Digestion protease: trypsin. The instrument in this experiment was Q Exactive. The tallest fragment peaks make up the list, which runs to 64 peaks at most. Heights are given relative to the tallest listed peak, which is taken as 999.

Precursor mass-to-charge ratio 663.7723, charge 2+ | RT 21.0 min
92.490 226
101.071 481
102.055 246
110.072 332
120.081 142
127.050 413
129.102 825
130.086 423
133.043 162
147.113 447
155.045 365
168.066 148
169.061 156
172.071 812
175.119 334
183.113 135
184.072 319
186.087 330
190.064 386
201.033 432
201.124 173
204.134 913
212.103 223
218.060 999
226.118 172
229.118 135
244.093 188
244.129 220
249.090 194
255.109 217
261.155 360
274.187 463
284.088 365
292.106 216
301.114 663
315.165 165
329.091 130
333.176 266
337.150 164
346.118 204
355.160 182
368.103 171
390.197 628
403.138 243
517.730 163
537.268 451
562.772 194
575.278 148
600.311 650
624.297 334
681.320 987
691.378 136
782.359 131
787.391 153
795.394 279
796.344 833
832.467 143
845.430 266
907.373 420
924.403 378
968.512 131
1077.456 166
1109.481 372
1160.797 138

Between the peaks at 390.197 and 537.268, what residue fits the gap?
Taking the difference yields 147.071, in agreement with phenylalanine (F), residue mass 147.068.

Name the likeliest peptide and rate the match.
GC(cam)GQQDGSFGEGK (secure, 99%)

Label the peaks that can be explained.
218.060  b2
681.320  y7
204.134  y2
796.344  y8
129.102  y1-H2O
301.114  internal QDG
390.197  y4
101.071  imm Q
537.268  y5
147.113  y1
130.086  y1-NH3
907.373  y9-NH3
190.064  a2
924.403  y9
1109.481  y11
624.297  y6
186.087  internal GQ
333.176  y3
102.055  imm E
403.138  b4
346.118  internal C(cam)GQ
244.093  internal QD
315.165  y3-H2O
517.730  y10-H2O^2+
133.043  imm C(cam)
120.081  imm F

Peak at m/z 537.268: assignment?
m/z: 537.268 | Ion: y5 | Description: the last 5 residues (FGEGK), charge 1+

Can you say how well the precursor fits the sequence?
The m/z calculates to 663.7726, so the error is -0.4 ppm.

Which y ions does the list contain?
y1, y2, y3, y4, y5, y6, y7, y8, y9 and y11.

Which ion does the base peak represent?
The peak at m/z 218.060 comes from b2, that is, the first 2 residues (GC), charge 1+.